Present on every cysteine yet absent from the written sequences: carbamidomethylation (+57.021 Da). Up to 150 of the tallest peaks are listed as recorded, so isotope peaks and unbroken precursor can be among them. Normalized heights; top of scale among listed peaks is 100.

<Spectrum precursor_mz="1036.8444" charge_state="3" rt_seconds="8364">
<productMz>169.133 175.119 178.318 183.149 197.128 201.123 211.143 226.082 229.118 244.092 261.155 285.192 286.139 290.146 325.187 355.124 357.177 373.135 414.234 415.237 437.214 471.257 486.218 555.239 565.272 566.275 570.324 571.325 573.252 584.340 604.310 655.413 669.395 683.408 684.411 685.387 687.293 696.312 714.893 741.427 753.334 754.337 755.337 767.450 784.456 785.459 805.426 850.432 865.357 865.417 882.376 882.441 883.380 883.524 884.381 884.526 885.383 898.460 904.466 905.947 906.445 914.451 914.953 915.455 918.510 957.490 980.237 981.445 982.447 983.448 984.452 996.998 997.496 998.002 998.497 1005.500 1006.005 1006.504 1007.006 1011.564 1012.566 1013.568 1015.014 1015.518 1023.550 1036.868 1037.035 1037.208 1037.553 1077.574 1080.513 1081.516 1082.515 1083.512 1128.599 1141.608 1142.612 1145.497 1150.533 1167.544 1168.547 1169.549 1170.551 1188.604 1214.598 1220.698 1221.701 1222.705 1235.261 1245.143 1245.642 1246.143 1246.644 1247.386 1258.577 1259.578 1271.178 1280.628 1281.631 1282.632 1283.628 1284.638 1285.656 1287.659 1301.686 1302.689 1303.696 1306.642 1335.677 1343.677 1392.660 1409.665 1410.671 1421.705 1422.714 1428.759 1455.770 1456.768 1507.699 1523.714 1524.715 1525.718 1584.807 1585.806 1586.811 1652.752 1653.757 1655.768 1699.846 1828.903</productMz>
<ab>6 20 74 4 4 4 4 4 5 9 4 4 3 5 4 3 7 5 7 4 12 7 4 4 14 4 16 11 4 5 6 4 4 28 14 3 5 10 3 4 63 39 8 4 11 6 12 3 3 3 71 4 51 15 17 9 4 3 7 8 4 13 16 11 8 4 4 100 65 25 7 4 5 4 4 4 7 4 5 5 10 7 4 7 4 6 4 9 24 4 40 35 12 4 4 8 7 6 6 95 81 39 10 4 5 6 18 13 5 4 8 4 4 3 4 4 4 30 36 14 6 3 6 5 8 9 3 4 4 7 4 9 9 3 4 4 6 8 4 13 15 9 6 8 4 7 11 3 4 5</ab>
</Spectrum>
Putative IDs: {"VGKEGVITVEEGSGLENELSVVEGMQFDR picked at isotope +1": "good"}
Modified residues: none
Neutral mass: 3107.511 Da (M+1 peak)
Fragment ions:
175.12 → y1
290.15 → y2
437.21 → y3
565.27 → y4
696.31 → y5
753.33 → y6
882.38 → y7
981.45 → y8
1080.51 → y9
1167.54 → y10
1280.63 → y11
1409.67 → y12
1523.71 → y13
1652.75 → y14
285.19 → b3
414.23 → b4
471.26 → b5
570.32 → b6
683.41 → b7
784.46 → b8
883.52 → b9
1012.57 → b10
1141.61 → b11
1285.66 → b13
1455.77 → b15
1584.81 → b16
914.45 → b18^2
865.36 → y7-NH3
1005.50 → b20-H2O^2
1006.01 → b20-NH3^2
655.41 → a7
201.12 → internal-TV
226.08 → internal-EN-H2O
229.12 → internal-VE
244.09 → internal-EN
286.14 → internal-EGV
355.12 → internal-ENE-H2O
357.18 → internal-LEN
373.14 → internal-ENE
486.22 → internal-LENE
415.24 → b4 isotope
566.28 → y4 isotope
571.33 → b6 isotope
684.41 → b7 isotope
754.34 → y6 isotope
755.34 → y6 2nd isotope
785.46 → b8 isotope
883.38 → y7 isotope
884.38 → y7 2nd isotope
884.53 → b9 isotope
885.38 → y7 3rd isotope
914.95 → b18^2 isotope
915.46 → b18^2 2nd isotope
982.45 → y8 isotope
983.45 → y8 2nd isotope
984.45 → y8 3rd isotope
1006.50 → b20-NH3^2 isotope
1007.01 → b20-NH3^2 2nd isotope
1013.57 → b10 isotope
1081.52 → y9 isotope
1082.52 → y9 2nd isotope
1083.51 → y9 3rd isotope
1142.61 → b11 isotope
1168.55 → y10 isotope
1169.55 → y10 2nd isotope
1170.55 → y10 3rd isotope
1281.63 → y11 isotope
1282.63 → y11 2nd isotope
1283.63 → y11 3rd isotope
1410.67 → y12 isotope
1456.77 → b15 isotope
1524.72 → y13 isotope
1525.72 → y13 2nd isotope
1585.81 → b16 isotope
1586.81 → b16 2nd isotope
1653.76 → y14 isotope

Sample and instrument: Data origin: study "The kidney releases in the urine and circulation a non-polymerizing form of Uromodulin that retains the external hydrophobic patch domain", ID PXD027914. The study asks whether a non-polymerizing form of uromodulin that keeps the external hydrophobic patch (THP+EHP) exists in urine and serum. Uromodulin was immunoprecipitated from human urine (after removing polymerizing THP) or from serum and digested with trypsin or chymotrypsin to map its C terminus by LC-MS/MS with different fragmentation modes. The protease used was trypsin. Fragmented by HCD.